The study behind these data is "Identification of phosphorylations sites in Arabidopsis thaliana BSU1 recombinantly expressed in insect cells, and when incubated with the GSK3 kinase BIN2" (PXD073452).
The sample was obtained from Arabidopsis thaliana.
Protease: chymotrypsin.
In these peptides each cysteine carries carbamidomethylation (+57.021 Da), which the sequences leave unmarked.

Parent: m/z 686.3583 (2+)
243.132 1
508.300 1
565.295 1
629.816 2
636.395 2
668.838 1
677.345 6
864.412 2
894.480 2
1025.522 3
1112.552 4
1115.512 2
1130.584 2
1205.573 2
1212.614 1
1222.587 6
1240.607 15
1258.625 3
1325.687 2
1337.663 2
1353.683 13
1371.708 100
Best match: KKNHKEEMSQL
Confidence in the match: 0.99
Alternatives: none found
Modifications: none
Calculated monoisotopic mass: 1370.6976 Da
Species: Homo sapiens
Neutral mass: 1370.702 Da
Residues whose order the peaks leave open: N3-H4
Explained peaks: 864.41 (y7); 1115.51 (y9); 508.30 (b4); 636.40 (b5); 894.48 (b7); 1025.52 (b8); 1112.55 (b9); 1240.61 (b10); 243.13 (y2-17); 1212.61 (a10); 677.35 (precursor-18^2); 1371.71 (precursor)